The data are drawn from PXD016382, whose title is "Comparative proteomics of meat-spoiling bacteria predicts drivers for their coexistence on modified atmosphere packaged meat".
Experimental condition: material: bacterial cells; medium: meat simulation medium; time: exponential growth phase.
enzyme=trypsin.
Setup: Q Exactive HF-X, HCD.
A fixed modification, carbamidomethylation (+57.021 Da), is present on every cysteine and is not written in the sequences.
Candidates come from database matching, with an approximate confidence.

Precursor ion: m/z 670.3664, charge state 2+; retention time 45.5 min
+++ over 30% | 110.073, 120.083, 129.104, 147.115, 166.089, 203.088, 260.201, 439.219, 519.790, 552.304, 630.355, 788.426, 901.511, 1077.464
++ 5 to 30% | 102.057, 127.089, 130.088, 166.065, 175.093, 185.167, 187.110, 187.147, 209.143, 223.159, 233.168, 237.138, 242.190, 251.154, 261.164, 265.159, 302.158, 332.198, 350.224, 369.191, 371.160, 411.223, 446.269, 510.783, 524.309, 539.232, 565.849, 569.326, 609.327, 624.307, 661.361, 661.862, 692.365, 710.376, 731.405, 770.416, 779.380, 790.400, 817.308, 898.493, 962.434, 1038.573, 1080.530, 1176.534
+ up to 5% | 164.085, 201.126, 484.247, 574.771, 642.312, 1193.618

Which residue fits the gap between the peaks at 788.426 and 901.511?
Spacing 113.085 -> leucine or isoleucine (L/I), residue mass 113.084.

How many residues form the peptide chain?
It has 13 residues.

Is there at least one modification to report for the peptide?
Nope.

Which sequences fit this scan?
{"AMVHLGTPSGEIK": "confident"}

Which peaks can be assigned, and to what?
  147.115 y1
  260.201 y2
  446.269 y4
  630.355 y6
  731.405 y7
  788.426 y8
  901.511 y9
  1038.573 y10
  519.790 y10++
  569.326 y11++
  203.088 b2
  302.158 b3
  439.219 b4
  552.304 b5
  609.327 b6
  710.376 b7
  1080.530 b11
  1193.618 b12
  129.104 y1-H2O
  130.088 y1-NH3
  242.190 y2-H2O
  770.416 y8-H2O
  510.783 y10-H2O++
  692.365 b7-H2O
  175.093 a2
  411.223 a4
  524.309 a5
  661.361 p-H2O++
  209.143 internal VH-CO
  223.159 internal HL-CO
  237.138 internal VH
  251.154 internal HL
  350.224 internal VHL
  371.160 internal PSGE
  484.247 internal PSGEI
  102.057 imm E
  110.073 imm H
  661.862 p-H2O++ M+1